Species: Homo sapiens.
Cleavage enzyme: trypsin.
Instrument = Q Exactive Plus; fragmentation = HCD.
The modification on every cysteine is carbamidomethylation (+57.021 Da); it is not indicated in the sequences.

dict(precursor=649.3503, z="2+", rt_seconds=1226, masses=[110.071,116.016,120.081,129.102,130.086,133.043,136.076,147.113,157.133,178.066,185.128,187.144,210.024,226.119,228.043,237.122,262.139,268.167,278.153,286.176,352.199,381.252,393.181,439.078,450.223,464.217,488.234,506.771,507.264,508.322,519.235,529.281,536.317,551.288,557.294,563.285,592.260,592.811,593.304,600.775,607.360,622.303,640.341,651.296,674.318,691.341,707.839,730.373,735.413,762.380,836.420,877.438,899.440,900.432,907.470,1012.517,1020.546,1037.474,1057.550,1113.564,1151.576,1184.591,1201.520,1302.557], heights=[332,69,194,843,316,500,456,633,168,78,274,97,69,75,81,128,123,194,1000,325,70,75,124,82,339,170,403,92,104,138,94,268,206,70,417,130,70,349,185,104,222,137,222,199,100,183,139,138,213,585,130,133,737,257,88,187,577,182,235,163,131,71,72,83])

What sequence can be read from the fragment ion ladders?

Converting the precursor at m/z 649.3503 (2+) to neutral mass gives 1296.686 Da.

y ions, from the C-terminus, starting at water plus a proton (19.018):
y1 147.113: +128.095 = K
y2 278.153: +131.040 = M
y3 393.181: +115.028 = D
y4 464.217: +71.036 = A
y5 563.285: +99.068 = V
y6 691.341: +128.056 = Q
y7 762.380: +71.039 = A
y8 899.440: +137.060 = H
y9 1012.517: +113.077 = L/I
y10 1113.564: +101.047 = T
y11 1184.591: +71.027 = A
From: last y ion; to: whole peptide (MH+); difference: 113.10 = L/I

From the N-terminus, the b series, with one proton (1.007) as its origin:
b2 185.128: +184.121 = a gap that could be A + L/I
b3 286.176: +101.048 = T
b5 536.317: +250.141 = a gap that could be H + L/I
b6 607.360: +71.043 = A
b7 735.413: +128.053 = Q
b(n) 1020.546: +285.133 = a gap that could be E + R, or V + W
b(n) 1151.576: +131.030 = M
Mass difference, last b ion to MH+ minus H2O: 128.11 = K

Peptide match IATLHAQVADMK; calc. mass 1296.686 Da. Note that the steps do not separate L from I.

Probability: 0.99
Peak identities: {"immonium H": 110.071, "y1-H2O+": 129.102, "y1-NH3+": 130.086, "y1+": 147.113, "a2+": 157.133, "b2+": 185.128, "b3-H2O+": 268.167, "y2+": 278.153, "b3+": 286.176, "int. TLH": 352.199, "b4-H2O+": 381.252, "y3+": 393.181, "y8++": 450.223, "y4+": 464.217, "y9++": 506.771, "a5+": 508.322, "b5+": 536.317, "y10++": 557.294, "y5+": 563.285, "y11++": 592.811, "b6+": 607.360, "parent-H2O++": 640.341, "y6-NH3+": 674.318, "y6+": 691.341, "b7+": 735.413, "y7+": 762.380, "y8+": 899.440, "y9+": 1012.517, "b10+": 1020.546, "y10+": 1113.564, "b11+": 1151.576, "y11+": 1184.591}